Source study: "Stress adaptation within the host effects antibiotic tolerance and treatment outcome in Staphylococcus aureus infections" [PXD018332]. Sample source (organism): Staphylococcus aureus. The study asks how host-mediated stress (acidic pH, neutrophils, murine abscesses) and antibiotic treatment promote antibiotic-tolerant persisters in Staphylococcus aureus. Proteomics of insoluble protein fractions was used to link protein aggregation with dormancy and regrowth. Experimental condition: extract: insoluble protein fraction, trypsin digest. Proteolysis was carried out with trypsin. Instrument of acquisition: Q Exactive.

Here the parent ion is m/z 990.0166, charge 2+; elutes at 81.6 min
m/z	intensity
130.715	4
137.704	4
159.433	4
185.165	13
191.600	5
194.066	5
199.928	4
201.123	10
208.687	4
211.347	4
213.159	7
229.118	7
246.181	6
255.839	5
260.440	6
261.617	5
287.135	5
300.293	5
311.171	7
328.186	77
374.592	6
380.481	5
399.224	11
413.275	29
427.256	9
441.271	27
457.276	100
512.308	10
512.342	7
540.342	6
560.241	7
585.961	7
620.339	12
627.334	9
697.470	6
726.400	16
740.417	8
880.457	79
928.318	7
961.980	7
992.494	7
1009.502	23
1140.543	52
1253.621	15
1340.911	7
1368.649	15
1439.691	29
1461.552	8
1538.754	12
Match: LVDIVADIMEPYYPNVK (prob. 99%)
PTMs: none | Monoisotopic mass: 1978.0122 Da | Cleavages seen: 12 of 16 | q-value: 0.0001 | Residues the ladder does not order: L1-V2, P11-Y12, P14-N15, V16-K17
Fragment annotation: 246.181 y2; 457.276 y4; 620.339 y5; 880.457 y7; 1009.502 y8; 1140.543 y9; 1253.621 y10; 1368.649 y11; 1439.691 y12; 1538.754 y13; 213.159 b2; 328.186 b3; 441.271 b4; 540.342 b5; 726.400 b7; 185.165 a2; 413.275 a4; 512.342 a5; 201.123 internal-DI-CO; 229.118 internal-DI; 311.171 internal-PNV; 399.224 internal-DIVA; 427.256 internal-VDIV